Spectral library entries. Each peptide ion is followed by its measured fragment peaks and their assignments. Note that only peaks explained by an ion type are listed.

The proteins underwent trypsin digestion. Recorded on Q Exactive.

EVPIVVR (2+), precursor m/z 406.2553
mz[157.108]=2 "y1-H2O"
mz[158.092]=5 "y1-NH3"
mz[171.149]=6 "internal VV-CO"
mz[175.119]=42 "y1"
mz[183.149]=75 "internal PI-CO"
mz[185.165]=2 "internal IV-CO"
mz[199.144]=7 "internal VV"
mz[201.123]=76 "a2"
mz[211.110]=5 "b2-H2O"
mz[211.144]=33 "internal PI"
mz[213.160]=3 "internal IV"
mz[229.119]=4 "b2"
mz[257.160]=11 "y2-NH3"
mz[274.187]=14 "y2"
mz[292.200]=25 "y5²⁺"
mz[308.158]=2 "b3-H2O"
mz[310.212]=16 "internal VPI"
mz[356.229]=8 "y3-NH3"
mz[373.255]=100 "y3"
mz[469.314]=2 "y4-NH3"
mz[486.339]=72 "y4"
mz[566.367]=6 "y5-NH3"
mz[583.392]=84 "y5"
Assignment confidence: 99%

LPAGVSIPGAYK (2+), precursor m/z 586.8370
mz[129.102]=30 "y1-H2O"
mz[130.086]=8 "y1-NH3"
mz[136.076]=15 "imm. Y"
mz[141.102]=28 "internal PA-CO"
mz[147.112]=16 "y1"
mz[155.081]=6 "internal PG"
mz[169.097]=26 "internal PA"
mz[183.149]=20 "a2"
mz[187.108]=5 "internal VS"
mz[211.144]=19 "b2"
mz[226.118]=41 "internal PAG"
mz[310.176]=12 "y2"
mz[325.187]=13 "internal PAGV"
mz[339.202]=7 "b4"
mz[389.181]=8 "internal PGAY"
mz[412.219]=6 "internal PAGVS"
mz[530.292]=7 "y11²⁺"
mz[535.286]=100 "y5"
mz[648.374]=5 "y6"
mz[735.403]=19 "y7"
mz[891.492]=24 "y9"
mz[962.531]=23 "y10"
Assignment confidence: 99%

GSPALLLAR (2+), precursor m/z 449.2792
mz[158.092]=12 "y1-NH3"
mz[175.119]=55 "y1"
mz[282.182]=23 "internal PAL"
mz[298.213]=13 "internal ALL"
mz[342.214]=13 "y3-NH3"
mz[359.240]=34 "y3"
mz[472.325]=58 "y4"
mz[585.408]=78 "y5"
mz[656.445]=100 "y6"
mz[753.501]=23 "y7"
Assignment confidence: 99%

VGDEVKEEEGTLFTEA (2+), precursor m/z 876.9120
mz[120.081]=100 "imm. F"
mz[129.102]=46 "a2"
mz[201.087]=91 "y2-H2O"
mz[215.139]=12 "internal TL"
mz[219.097]=16 "y2"
mz[221.128]=15 "internal FT-CO"
mz[229.118]=13 "internal EV"
mz[245.076]=15 "internal DE"
mz[249.124]=25 "internal FT"
mz[272.124]=24 "b3"
mz[302.098]=17 "internal GDE"
mz[320.146]=23 "y3"
mz[373.171]=13 "a4"
mz[383.151]=13 "b4-H2O"
mz[401.166]=44 "b4"
mz[449.203]=13 "y4-H2O"
mz[472.240]=15 "a5"
mz[500.236]=22 "b5"
mz[578.262]=20 "b11-H2O²⁺"
mz[628.333]=12 "b6"
mz[757.371]=15 "b7"
mz[886.421]=15 "b8"
mz[1015.460]=12 "b9"
mz[1155.511]=26 "b11-H2O"
mz[1173.526]=23 "b11"
Assignment confidence: 99%